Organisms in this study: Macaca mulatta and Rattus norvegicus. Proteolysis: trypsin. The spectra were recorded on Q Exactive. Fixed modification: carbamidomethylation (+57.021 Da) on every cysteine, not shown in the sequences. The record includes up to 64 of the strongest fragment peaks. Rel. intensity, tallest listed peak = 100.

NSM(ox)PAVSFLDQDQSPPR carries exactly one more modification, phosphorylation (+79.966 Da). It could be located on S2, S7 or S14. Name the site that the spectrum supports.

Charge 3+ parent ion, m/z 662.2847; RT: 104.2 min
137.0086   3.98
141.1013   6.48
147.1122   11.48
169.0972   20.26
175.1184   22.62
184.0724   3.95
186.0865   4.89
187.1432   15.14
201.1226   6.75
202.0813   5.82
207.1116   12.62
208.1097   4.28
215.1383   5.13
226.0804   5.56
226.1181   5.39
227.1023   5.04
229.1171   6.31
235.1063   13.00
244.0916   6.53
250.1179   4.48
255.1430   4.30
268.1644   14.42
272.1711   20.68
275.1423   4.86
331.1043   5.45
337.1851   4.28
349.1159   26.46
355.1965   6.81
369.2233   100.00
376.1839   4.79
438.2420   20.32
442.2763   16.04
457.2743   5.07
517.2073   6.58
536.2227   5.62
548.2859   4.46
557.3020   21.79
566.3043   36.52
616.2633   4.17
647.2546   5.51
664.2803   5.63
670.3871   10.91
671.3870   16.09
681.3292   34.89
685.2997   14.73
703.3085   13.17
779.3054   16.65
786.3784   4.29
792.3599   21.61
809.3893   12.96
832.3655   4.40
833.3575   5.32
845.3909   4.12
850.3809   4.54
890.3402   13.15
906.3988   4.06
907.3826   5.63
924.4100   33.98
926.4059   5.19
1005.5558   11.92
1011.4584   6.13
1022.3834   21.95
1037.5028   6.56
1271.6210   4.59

The site that agrees with b7 at 703.3085, y6 at 779.3054 and y8 at 1022.3834 is S14 and not S7. What is seen for b3 at 349.1159, y6 at 779.3054 and y8 at 1022.3834 fits S14 and does not fit S2. The site turns out to be S14: NSM(ox)PAVSFLDQDQS(ph)PPR.

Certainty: very high
Labelled peaks: 141.1013 [internal PA-CO]; 169.0972 [internal PA]; 175.1184 [y1]; 184.0724 [b2-H2O]; 201.1226 [internal LD-CO]; 202.0813 [b2]; 207.1116 [internal SF-CO]; 229.1171 [internal LD]; 235.1063 [internal SF]; 244.0916 [internal DQ]; 255.1430 [y2-NH3]; 268.1644 [internal PAV]; 272.1711 [y2]; 331.1043 [b3-H2O]; 349.1159 [b3]; 355.1965 [internal PAVS]; 369.2233 [y3]; 376.1839 [internal FLD]; 438.2420 [y4-H3PO4]; 517.2073 [b5]; 536.2227 [y4]; 566.3043 [y5-H3PO4]; 647.2546 [y5-NH3]; 664.2803 [y5]; 681.3292 [y6-H3PO4]; 685.2997 [y11^2]; 703.3085 [b7]; 779.3054 [y6]; 786.3784 [b8-CH4SO]; 809.3893 [y7-H3PO4]; 832.3655 [b8-H2O]; 833.3575 [b8-NH3]; 850.3809 [b8]; 890.3402 [y7-NH3]; 924.4100 [y8-H3PO4]; 1022.3834 [y8]; 1037.5028 [y9-H3PO4]